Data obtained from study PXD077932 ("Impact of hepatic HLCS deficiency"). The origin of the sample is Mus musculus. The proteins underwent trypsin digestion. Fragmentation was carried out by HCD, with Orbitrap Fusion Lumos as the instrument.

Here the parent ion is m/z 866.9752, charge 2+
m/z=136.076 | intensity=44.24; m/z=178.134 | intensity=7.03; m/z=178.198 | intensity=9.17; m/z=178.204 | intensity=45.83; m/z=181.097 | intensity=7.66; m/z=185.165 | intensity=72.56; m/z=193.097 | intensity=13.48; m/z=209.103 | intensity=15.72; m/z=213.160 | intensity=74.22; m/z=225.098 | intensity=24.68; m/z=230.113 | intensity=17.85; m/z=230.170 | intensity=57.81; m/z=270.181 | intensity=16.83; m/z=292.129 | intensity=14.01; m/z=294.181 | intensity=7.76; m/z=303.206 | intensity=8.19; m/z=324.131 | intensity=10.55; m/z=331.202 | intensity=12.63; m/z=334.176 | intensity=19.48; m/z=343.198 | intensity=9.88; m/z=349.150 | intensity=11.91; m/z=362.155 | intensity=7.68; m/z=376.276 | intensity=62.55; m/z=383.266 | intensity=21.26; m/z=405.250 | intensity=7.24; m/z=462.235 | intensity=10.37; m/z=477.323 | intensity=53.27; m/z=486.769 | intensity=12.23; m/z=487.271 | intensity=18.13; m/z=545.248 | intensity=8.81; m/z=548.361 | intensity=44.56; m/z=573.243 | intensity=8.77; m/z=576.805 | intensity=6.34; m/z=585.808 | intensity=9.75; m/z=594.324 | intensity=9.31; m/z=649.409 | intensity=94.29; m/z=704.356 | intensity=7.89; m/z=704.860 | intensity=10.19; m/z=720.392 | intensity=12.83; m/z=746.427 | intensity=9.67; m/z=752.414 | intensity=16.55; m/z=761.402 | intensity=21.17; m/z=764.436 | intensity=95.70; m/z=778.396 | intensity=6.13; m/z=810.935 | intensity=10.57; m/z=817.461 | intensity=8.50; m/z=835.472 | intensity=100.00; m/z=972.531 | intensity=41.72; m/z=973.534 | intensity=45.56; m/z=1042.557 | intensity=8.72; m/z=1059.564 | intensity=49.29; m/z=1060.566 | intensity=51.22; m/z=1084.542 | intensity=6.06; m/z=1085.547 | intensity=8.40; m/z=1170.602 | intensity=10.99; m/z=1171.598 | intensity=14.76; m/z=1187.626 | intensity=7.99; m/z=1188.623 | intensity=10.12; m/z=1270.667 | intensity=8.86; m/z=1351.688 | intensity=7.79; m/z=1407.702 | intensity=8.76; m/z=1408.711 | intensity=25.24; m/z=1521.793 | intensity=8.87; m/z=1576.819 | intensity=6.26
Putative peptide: IVIGYQSHADTATK(tmt), 0.99
PTMs: a TMT 6/10/11-plex tag on K14
Molecular formula: C74[13C]4H126N19[15N]O24
Mass error: +0.0 ppm
Cleavages seen: 12 of 13
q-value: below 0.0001
Protein: Eukaryotic translation initiation factor 4E (Eif4e, P63073)
Protein's organism: Mus musculus
Precursor neutral mass: 1731.936 Da
Order taken from the database: I1-V2
Peak assignments:
mz,ion
136.08,immonium Y
185.17,a2
209.10,int. HA
213.16,b2
225.10,int. SH
230.17,intact tag
270.18,int. VIG
292.13,int. YQ
324.13,int. HAD
334.18,int. IGY
349.15,int. GYQ
376.28,y1
383.27,b4
462.24,int. IGYQ
477.32,y2
486.77,y7^2+
548.36,y3
649.41,y4
704.36,y11^2+
704.86,y11^2+ isotope
746.43,y5-H2O
764.44,y5
817.46,y6-H2O
835.47,y6
972.53,y7
973.53,y7 isotope
1059.56,y8
1060.57,y8 isotope
1084.54,b10
1170.60,y9-NH3
1171.60,y9-NH3 isotope
1187.63,y9
1188.62,y9 isotope
1407.70,y11